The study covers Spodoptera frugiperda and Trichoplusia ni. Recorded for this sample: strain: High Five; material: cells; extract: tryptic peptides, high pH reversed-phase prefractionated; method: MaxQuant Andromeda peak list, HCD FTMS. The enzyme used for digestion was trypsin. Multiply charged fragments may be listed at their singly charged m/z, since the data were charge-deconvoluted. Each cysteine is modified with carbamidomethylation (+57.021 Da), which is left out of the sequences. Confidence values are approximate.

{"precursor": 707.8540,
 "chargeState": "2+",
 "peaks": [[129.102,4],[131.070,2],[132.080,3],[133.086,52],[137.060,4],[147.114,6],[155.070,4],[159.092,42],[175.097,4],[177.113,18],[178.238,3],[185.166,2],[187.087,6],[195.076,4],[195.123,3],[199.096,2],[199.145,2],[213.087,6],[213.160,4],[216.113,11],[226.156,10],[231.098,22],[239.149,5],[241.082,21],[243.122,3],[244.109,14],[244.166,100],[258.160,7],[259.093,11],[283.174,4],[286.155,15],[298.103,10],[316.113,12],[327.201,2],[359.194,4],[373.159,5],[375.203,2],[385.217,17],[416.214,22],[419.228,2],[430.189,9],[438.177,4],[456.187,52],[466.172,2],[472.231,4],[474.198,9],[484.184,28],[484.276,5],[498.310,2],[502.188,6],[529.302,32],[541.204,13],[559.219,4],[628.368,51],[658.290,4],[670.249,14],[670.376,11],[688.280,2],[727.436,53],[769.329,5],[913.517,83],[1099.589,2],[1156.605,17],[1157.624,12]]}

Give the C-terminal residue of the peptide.
Lysine, K.

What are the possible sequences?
{"EEGWWVVIGDPK": "99%"}

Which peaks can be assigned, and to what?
[(244.17, "y2"), (913.52, "y8"), (727.44, "y7"), (628.37, "y6"), (159.09, "immonium W"), (529.30, "y5"), (484.18, "b4-H2O"), (231.10, "a2"), (416.21, "y4"), (241.08, "b2-H2O"), (1156.61, "y10"), (286.16, "internal-WV"), (244.11, "internal-GW"), (316.11, "b3"), (216.11, "internal-GW-CO"), (259.09, "b2"), (226.16, "y2-H2O"), (298.10, "b3-H2O"), (474.20, "a4"), (430.19, "internal-GWW"), (258.16, "internal-WV-CO"), (502.19, "b4"), (147.11, "y1"), (213.09, "internal-DP"), (769.33, "b6-H2O"), (213.16, "internal-VI"), (129.10, "y1-H2O"), (359.19, "y3"), (472.23, "internal-WWV"), (199.15, "internal-VV"), (498.31, "internal-WVVI"), (1099.59, "y9"), (688.28, "b5"), (185.17, "internal-VI-CO")]

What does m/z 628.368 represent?
m/z 628.368 represents y6, namely the last 6 residues (VIGDPK), charge 1+.

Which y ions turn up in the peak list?
y1, y2, y3, y4, y5, y6, y7, y8, y9 and y10.